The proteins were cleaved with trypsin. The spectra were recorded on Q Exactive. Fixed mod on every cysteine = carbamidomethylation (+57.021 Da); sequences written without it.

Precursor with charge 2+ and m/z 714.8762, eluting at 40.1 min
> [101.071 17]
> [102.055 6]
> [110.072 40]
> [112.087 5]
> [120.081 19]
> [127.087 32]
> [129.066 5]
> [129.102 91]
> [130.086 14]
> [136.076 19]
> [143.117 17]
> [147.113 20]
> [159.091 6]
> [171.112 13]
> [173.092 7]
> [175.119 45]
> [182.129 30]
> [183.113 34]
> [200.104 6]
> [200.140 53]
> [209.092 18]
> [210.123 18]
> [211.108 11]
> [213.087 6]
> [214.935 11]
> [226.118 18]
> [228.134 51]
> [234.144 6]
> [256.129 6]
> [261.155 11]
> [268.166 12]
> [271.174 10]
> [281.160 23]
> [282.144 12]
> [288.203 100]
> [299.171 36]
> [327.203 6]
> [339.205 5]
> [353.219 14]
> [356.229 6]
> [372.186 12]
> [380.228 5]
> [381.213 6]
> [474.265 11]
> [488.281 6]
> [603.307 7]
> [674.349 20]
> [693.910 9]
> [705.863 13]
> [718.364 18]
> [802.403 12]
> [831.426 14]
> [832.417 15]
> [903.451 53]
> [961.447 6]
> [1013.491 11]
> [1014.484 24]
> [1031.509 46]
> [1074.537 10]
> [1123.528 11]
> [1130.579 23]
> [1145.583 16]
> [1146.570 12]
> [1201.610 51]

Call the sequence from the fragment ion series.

Since the precursor at m/z 714.8762 has charge 2+, its neutral mass is 1427.738 Da.

Reading the y ions from the C-terminus, with water plus a proton (19.018) as the start:
y1 175.119: +156.101 = R
y2 288.203: +113.084 = L/I
y 474.265: +186.062 = a gap that may be W, or A + D, or E + G (this step gives no order)
y 603.307: +129.042 = E
y 674.349: +71.042 = A
y 802.403: +128.054 = Q
y 903.451: +101.048 = T
y 1031.509: +128.058 = Q
y 1130.579: +99.070 = V
y 1201.610: +71.031 = A
The last y ion falls 227.14 short of MH+, which corresponds to a gap that may be A + R, or L/I + N, or Q + V (this step gives no order)

b series read N-terminus first; origin at a proton (1.007):
b2 228.134: +227.127 = a gap that may be A + R, or L/I + N, or Q + V (this step gives no order)
b3 299.171: +71.037 = A

Sequence with mass gaps: [227.127 Da]AVQTQAE[186.062 Da]LR. Leu and Ile weigh the same, so both are written L.

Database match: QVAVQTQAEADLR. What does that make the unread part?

227.127 Da is QV, whose residues add up to 227.127.
186.062 Da is AD, whose residues add up to 186.064.
Its calculated mass is 1427.737 Da, and the precursor gives 1427.738.

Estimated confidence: 0.99
Peak annotations: 101.071 -> a1, 102.055 -> immonium E, 112.087 -> immonium R-NH3, 143.117 -> internal-VA-CO, 171.112 -> internal-VA, 175.119 -> y1, 200.104 -> internal-QA, 200.140 -> a2, 210.123 -> b2-H2O, 211.108 -> b2-NH3, 228.134 -> b2, 271.174 -> a3, 281.160 -> b3-H2O, 282.144 -> b3-NH3, 288.203 -> y2, 299.171 -> b3, 380.228 -> b4-H2O, 381.213 -> b4-NH3, 474.265 -> y4, 603.307 -> y5, 674.349 -> y6, 705.863 -> p-H2O++, 802.403 -> y7, 903.451 -> y8, 1013.491 -> y9-H2O, 1014.484 -> y9-NH3, 1031.509 -> y9, 1123.528 -> b11-H2O, 1130.579 -> y10, 1201.610 -> y11